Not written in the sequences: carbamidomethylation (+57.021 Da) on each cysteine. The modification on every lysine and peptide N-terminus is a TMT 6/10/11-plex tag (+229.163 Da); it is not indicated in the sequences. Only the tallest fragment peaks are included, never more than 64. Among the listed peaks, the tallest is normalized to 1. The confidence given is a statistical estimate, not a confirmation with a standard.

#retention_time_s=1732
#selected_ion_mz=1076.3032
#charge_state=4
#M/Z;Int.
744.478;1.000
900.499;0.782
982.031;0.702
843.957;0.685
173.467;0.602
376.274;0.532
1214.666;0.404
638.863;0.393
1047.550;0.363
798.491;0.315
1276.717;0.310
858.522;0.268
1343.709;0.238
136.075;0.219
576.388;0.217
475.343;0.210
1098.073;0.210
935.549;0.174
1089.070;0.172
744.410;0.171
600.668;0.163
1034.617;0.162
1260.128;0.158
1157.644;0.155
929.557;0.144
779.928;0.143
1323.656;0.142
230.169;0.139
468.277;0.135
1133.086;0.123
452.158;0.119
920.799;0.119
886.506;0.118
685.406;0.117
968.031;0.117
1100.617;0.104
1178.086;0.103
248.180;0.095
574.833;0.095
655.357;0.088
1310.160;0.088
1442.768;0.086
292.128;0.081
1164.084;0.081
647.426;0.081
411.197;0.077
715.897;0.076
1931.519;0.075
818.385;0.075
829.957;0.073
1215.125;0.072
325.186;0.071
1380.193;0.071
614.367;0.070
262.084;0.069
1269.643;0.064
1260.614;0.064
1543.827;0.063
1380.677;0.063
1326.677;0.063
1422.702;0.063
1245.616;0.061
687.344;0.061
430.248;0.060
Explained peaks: {"y1": 376.274, "y2": 475.343, "y3": 576.388, "y4": 647.426, "y5": 744.478, "y6": 858.522, "y7": 929.557, "y9": 1100.617, "y10": 1157.644, "y11": 1214.666, "y12": 1343.709, "y13": 1442.768, "y14": 1543.827, "b2": 430.248, "b4": 614.367, "b5": 685.406, "b6": 798.491, "b7": 935.549, "b7 2+": 468.277, "b8": 1034.617, "b10 2+": 574.833, "b11": 1276.717, "b11 2+": 638.863, "b13 2+": 715.897, "b14 2+": 744.410, "b15 2+": 779.928, "b16 2+": 843.957, "b17 2+": 900.499, "b18 2+": 982.031, "b19 2+": 1047.550, "b20 2+": 1098.073, "b21 2+": 1178.086, "b23 2+": 1323.656, "b24 2+": 1380.193, "y12-NH3": 1326.677, "b20-H2O 2+": 1089.070, "int(TC)": 262.084, "int(YQ)": 292.128, "int(PGGAQ)": 411.197, "int(CYQ)": 452.158, "Y immonium": 136.075, "whole tag": 230.169}
Proposed sequence: AEAIALHVGGQPGGAQLYMTCYQLTVEGGGNANPATVK, 0.99
Mods: only the fixed ones
Chemical formula: C182[13C]8H303N49[15N]2O58S2
Intensity explained: 80%
Protein's organism: Chaetomium thermophilum
Order not fixed by the main ion series: A1-E2, A3-I4, P12-G13, Y22-Q23, G30-N31

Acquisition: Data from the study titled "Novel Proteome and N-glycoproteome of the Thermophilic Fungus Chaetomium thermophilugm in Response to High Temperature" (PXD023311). The specimen is from Thermochaetoides thermophila. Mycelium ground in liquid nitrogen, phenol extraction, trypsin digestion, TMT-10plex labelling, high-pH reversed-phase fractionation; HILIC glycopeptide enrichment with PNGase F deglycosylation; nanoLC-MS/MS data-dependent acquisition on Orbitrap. Sample conditions: strain: CGMCC 3.17990; material: mycelium; medium: CCM medium; time: 3 days growth; temperature: 30, 50 and 55 °C mixed in one TMT set; fraction: 14. The protease here was trypsin. Spectra were recorded on Q Exactive Plus using HCD fragmentation.